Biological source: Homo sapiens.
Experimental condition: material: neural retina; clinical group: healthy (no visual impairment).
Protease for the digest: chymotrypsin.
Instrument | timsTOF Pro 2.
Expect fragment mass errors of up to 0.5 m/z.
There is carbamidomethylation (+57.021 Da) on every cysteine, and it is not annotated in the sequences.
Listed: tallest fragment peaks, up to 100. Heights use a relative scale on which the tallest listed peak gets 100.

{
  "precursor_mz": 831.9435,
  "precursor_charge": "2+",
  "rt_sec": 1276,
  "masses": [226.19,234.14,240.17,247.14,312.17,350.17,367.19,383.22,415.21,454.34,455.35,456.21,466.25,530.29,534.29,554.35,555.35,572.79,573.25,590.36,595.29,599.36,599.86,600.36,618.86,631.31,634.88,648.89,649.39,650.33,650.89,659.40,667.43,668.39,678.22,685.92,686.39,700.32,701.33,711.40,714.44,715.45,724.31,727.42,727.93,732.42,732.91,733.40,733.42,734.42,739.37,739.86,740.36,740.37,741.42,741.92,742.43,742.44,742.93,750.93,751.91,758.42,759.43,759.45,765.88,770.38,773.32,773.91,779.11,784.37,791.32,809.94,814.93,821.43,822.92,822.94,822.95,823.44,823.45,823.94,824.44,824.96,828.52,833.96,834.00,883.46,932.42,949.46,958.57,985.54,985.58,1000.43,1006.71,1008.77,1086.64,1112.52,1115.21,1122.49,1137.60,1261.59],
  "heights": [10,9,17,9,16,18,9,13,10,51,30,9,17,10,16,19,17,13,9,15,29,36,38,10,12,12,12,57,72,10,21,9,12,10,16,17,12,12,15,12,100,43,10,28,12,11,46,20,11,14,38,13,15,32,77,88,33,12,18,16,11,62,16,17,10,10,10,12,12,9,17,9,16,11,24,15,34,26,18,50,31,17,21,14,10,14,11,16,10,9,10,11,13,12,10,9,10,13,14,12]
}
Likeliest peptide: IALRPYPKEEVGQY
Posterior probability: 99%
PTMs: none; Calculated mass: 1661.8777 Da; Mass error: -3.2 ppm; Share of listed intensity explained: 26%; Taxon: Homo sapiens; Observed mass: 1661.872 Da; Specificity: one end was not made by the enzyme
Explained peaks: y3 367.19 | y4 466.25 | y5 595.29 | y6 724.31 | y8 949.46 | y9 1112.52 | b4 454.34 | b6 714.44 | b10^2 599.36 | b11^2 648.89 | b13^2 741.42 | y3-NH3 350.17 | b5-NH3 534.29 | a6 686.39 | precursor-H2O^2 822.95 | b6+i 715.45